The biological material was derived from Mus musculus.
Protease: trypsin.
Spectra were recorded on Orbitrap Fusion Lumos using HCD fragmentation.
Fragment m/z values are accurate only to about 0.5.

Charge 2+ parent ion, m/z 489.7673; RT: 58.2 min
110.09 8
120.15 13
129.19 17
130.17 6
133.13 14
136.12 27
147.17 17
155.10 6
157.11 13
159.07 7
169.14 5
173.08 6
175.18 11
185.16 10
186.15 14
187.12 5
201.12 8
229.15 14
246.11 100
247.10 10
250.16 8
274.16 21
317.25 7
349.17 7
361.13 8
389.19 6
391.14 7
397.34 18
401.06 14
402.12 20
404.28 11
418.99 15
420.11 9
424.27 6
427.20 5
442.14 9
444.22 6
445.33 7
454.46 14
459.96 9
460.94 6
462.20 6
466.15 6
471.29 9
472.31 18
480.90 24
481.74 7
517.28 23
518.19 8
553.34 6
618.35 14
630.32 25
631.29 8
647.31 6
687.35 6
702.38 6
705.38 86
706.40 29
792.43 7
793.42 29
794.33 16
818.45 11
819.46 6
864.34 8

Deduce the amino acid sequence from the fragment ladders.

Precursor at m/z 489.7673 and 2+, hence neutral mass 977.520 Da.

y fragments, read from the C-terminus, starting with one water and one proton (19.018):
y1 147.17: +128.15 = K/Q
y3 317.25: +170.08 = maybe A + V, or G + L/I; order not shown
y4 404.28: +87.03 = S
y5 517.28: +113.00 = L/I
y6 618.35: +101.07 = T
y7 705.38: +87.03 = S
y8 818.45: +113.07 = L/I
From the end of the y ladder to the whole peptide (MH+): 160.08 = C(+57.02)

For the b series, read from the N-terminus and start from a proton (1.007):
b2 274.16: +273.15 = maybe C(+57.02) + L/I, or S + W; order not shown
b3 361.13: +86.97 = S
b4 462.20: +101.07 = T

Reading, N- to C-terminus: C[Carbamidomethyl]LSTLS<gap 170.08>(K/Q) (unresolved stretches are given as masses). L = Leu or Ile.

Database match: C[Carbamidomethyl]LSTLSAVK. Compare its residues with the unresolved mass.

170.08 Da is AV, whose residues add up to 170.106.
Peptide mass: 977.522 Da (calculated).

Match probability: 0.99
Assignments:
246.11,y2 or a2
705.38,y7
706.40,y7 isotope
480.90,parent-H2O^2+
517.28,y5
274.16,b2
147.17,y1
133.13,a1
229.15,y2-NH3
618.35,y6
404.28,y4
818.45,y8
518.19,y5 isotope
361.13,b3
317.25,y3
444.22,b4-H2O
687.35,y7-H2O
819.46,y8 isotope
462.20,b4